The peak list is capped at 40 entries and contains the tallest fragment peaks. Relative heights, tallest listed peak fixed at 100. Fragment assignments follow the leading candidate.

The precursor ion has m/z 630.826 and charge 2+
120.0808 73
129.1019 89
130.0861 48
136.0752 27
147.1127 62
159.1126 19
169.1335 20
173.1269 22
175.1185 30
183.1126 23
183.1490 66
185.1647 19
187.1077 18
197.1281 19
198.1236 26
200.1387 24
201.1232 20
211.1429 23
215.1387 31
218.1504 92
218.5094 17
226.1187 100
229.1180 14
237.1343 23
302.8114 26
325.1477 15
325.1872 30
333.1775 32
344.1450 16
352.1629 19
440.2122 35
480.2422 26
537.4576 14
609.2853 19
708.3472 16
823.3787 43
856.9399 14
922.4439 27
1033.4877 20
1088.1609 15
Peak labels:
  120.0808 imm(F)
  129.1019 y1-H2O
  130.0861 y1-NH3
  147.1127 y1
  183.1490 a2
  198.1236 int(PQ-CO)
  200.1387 y2-H2O
  201.1232 y2-NH3
  211.1429 b2
  218.1504 y2
  226.1187 int(PQ)
  229.1180 int(VE)
  325.1872 int(PQV)
  333.1775 y3
  344.1450 int(DVE)
  440.2122 int(PQVD)
  480.2422 y4
  609.2853 y5
  708.3472 y6
  823.3787 y7
  922.4439 y8
  1033.4877 y9-NH3
Hits:
  LPQVDVEFDAK: 99%
Modified residues: none | Elemental formula: C57H89N13O19 | Calculated monoisotopic mass: 1259.6398 Da | Matched intensity: 71% | From protein: Bifunctional aspartokinase/homoserine dehydrogenase (thrA, B1VJ39) | Order not fixed by the main ion series: L1-P2

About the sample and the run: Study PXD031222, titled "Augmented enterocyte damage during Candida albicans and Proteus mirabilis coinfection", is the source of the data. The study covers Candida albicans and Proteus mirabilis HI4320. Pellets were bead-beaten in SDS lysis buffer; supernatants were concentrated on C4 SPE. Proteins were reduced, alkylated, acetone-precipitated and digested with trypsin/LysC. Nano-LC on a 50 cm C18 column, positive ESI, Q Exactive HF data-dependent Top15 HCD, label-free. Recorded for this sample: strain: HI4320; medium: KBM cell culture medium; treatment: none (unconditioned medium); time: 5 h. Protein digestion was performed with trypsin. Acquisition instrument: Q Exactive HF.